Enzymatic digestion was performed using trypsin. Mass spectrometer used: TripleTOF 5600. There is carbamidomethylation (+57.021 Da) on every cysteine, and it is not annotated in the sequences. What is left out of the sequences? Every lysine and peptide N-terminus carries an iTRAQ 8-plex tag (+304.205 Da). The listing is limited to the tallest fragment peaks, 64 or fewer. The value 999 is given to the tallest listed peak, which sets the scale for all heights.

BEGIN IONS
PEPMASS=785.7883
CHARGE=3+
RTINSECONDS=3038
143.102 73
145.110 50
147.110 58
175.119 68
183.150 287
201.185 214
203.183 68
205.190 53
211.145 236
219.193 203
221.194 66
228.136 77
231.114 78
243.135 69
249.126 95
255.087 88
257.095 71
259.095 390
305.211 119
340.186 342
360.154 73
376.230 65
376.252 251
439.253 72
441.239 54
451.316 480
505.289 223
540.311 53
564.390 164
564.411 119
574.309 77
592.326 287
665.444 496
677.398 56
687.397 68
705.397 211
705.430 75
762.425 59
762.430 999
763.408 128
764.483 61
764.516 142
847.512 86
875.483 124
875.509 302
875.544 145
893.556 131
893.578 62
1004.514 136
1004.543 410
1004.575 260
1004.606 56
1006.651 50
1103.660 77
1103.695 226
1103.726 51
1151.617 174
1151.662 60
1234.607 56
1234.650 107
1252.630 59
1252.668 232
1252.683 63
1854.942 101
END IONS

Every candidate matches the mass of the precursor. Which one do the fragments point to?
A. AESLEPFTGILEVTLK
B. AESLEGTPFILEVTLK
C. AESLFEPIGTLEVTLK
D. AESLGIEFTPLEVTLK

D, which is AESLGIEFTPLEVTLK. b and y ions matched: 10 for A, 10 for B, 10 for C and 16 for D.

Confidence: 0.99
Annotation: [(451.316, "y(1)"), (564.411, "y(2)"), (665.444, "y(3)"), (764.516, "y(4)"), (893.556, "y(5)"), (1006.651, "y(6)"), (1103.695, "y(7)"), (376.252, "b(1)"), (505.289, "b(2)"), (592.326, "b(3)"), (705.397, "b(4)"), (762.430, "b(5)"), (875.509, "b(6)"), (1004.543, "b(7)"), (1151.617, "b(8)"), (1252.668, "b(9)"), (875.544, "y(5)-H2O"), (574.309, "b(3)-H2O"), (687.397, "b(4)-H2O"), (1234.650, "b(9)-H2O"), (847.512, "a(6)"), (183.150, "int(PL-CO)"), (211.145, "int(PL)"), (340.186, "int(PLE)"), (439.253, "int(PLEV)"), (305.211, "cleaved tag")]